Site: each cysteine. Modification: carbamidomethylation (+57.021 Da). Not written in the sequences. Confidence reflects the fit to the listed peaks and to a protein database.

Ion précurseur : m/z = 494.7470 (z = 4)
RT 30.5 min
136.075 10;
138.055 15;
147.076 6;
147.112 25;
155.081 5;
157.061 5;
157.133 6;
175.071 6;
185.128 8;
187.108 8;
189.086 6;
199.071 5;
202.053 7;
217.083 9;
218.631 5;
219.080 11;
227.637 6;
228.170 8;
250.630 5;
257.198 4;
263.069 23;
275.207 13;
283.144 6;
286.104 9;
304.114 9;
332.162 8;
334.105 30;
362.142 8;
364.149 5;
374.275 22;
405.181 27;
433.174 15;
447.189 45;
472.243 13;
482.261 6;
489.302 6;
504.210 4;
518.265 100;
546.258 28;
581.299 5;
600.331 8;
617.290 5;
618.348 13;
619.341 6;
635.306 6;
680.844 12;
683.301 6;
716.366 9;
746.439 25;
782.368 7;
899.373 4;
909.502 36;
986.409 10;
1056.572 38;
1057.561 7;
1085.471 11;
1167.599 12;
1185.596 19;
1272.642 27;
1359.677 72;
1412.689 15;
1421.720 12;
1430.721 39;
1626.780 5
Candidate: IAM[Oxidation]DVASSEFYKEDVKK (confident, 99%)
Mods: oxidation on M3 | Bond coverage: 14 of 16 | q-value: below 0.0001 | Protein match: Enolase (SMACR_00379, A0A8S8ZQ61) | Location: 243-259 | Protein's organism: Sordaria macrospora | Residues the ladder does not order: I1-A2, S8-E9
Labelled peaks:
136.075 10 Imm-Y;
138.055 15 none;
147.076 6 int SS-CO;
147.112 25 y1;
155.081 5 none;
157.061 5 int SS-H2O;
157.133 6 a2;
175.071 6 int SS;
185.128 8 b2;
187.108 8 none;
189.086 6 int SE-CO;
199.071 5 int SE-H2O;
202.053 7 none;
217.083 9 int SE;
218.631 5 none;
219.080 11 int AM[Oxidation];
227.637 6 none;
228.170 8 int VK;
250.630 5 none;
257.198 4 y2-H2O;
263.069 23 int M[Oxidation]D;
275.207 13 y2;
283.144 6 none;
286.104 9 int SSE-H2O;
304.114 9 int SSE;
332.162 8 b3;
334.105 30 int AM[Oxidation]D;
362.142 8 none;
364.149 5 int SEF;
374.275 22 y3;
405.181 27 none;
433.174 15 int AM[Oxidation]DV;
447.189 45 b4;
472.243 13 none;
482.261 6 b5-CH4SO;
489.302 6 y4;
504.210 4 none;
518.265 100 a5;
546.258 28 b5;
581.299 5 none;
600.331 8 y5-H2O;
617.290 5 b6;
618.348 13 y5;
619.341 6 none;
635.306 6 none;
680.844 12 none;
683.301 6 none;
716.366 9 none;
746.439 25 y6;
782.368 7 none;
899.373 4 none;
909.502 36 y7;
986.409 10 none;
1056.572 38 y8;
1057.561 7 none;
1085.471 11 none;
1167.599 12 y9-H2O;
1185.596 19 none;
1272.642 27 y10;
1359.677 72 y11;
1412.689 15 none;
1421.720 12 none;
1430.721 39 y12;
1626.780 5 none

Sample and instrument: The sample under study is from Sordaria macrospora. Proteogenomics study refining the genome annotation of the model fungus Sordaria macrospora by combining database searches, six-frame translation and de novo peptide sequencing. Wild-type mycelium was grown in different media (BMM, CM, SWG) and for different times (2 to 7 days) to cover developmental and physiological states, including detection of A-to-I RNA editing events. Sample conditions: strain: R19027 (wild type); genotype: wild type; genome: PRJNA391581; material: mycelium; time: 7 days; medium: BMM liquid medium; method: trypsin digestion, pH 8. The digest was prepared with trypsin.